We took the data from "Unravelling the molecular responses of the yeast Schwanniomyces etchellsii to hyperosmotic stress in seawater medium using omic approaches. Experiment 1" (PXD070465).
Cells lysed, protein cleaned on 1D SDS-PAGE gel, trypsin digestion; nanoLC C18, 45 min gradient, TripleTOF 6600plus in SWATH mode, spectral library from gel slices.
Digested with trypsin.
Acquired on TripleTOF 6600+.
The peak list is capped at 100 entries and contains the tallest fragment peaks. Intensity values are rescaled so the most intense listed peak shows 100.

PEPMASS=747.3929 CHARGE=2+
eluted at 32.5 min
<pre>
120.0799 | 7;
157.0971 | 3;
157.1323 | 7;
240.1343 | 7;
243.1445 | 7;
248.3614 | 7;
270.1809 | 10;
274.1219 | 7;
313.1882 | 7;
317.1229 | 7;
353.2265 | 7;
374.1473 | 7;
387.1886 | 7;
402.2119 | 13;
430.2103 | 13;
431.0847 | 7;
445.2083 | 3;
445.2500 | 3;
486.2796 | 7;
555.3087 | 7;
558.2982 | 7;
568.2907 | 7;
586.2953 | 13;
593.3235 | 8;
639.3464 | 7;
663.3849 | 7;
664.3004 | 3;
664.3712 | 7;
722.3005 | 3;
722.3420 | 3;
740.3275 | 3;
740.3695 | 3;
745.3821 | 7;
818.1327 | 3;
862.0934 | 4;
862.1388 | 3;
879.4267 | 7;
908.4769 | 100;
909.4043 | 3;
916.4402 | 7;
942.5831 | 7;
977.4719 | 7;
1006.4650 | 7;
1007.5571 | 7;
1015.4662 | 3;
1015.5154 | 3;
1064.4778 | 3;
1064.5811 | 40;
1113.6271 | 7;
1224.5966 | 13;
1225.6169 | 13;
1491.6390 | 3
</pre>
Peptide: GVIC[Carbamidomethyl]GVPFAAEVFK
How sure: 0.99
Modified residues: carbamidomethylation on C4; Chemical formula: C70H108N16O18S; Calculated mass: 1492.7748 Da; Error: -2.4 ppm; Bonds covered: 7 of 13; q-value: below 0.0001; Order taken from the database: G1-V2, P7-F8, A10-K14
Marked peaks:
F immonium: 120.0799
b2: 157.0971
b3: 270.1809
int. IC[Carbamidomethyl]: 274.1219
b4: 430.2103
b6-H2O: 568.2907
b6: 586.2953
y5: 593.3235
y6: 664.3712
y8: 908.4769
y9: 1007.5571
y10: 1064.5811
y11: 1224.5966